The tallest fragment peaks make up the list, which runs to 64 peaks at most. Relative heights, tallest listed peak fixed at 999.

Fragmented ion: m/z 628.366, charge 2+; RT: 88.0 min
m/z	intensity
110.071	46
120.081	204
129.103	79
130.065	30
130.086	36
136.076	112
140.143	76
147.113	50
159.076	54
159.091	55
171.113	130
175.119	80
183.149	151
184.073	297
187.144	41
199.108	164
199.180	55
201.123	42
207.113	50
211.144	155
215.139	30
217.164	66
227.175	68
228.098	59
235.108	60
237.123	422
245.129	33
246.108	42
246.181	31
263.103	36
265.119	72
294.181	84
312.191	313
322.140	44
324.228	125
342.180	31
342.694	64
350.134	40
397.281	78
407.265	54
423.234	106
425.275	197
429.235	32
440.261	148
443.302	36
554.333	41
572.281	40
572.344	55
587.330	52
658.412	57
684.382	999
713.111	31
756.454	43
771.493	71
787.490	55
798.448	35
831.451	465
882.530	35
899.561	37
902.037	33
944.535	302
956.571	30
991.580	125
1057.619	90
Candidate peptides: {"TPILFPFPPAR": "99%"}
Formula: C63H94N14O13
Calculated monoisotopic mass: 1254.7125 Da
Share of listed intensity explained: 63%
Bond coverage: 7 of 10
Protein match: O-fucosyltransferase family protein (A0A0F7ST57)
Location: 129-139
Organism: Phaffia rhodozyma
Precursor neutral mass: 1254.717 Da
Order not fixed by the main ion series: T1-P2, P8-A10
Matched peaks: 120.08 -> immonium F; 171.11 -> a2; 175.12 -> y1; 183.15 -> int PI-CO; 199.11 -> b2; 199.18 -> int IL-CO; 211.14 -> int PI; 227.18 -> int IL; 245.13 -> int FP; 294.18 -> b3-H2O; 312.19 -> b3; 324.23 -> int PIL; 342.18 -> int PFP; 342.69 -> y6²⁺; 397.28 -> a4; 407.27 -> b4-H2O; 423.23 -> y4-NH3; 425.28 -> b4; 440.26 -> y4; 554.33 -> b5-H2O; 572.34 -> b5; 587.33 -> y5; 684.38 -> y6; 798.45 -> b7-H2O; 831.45 -> y7; 944.54 -> y8; 1057.62 -> y9

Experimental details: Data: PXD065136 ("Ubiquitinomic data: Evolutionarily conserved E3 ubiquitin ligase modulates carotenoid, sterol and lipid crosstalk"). The sample was obtained from Phaffia rhodozyma. Peptides were produced with trypsin as the protease. The fragmentation method was HCD, and the measurements were made on Q Exactive HF-X.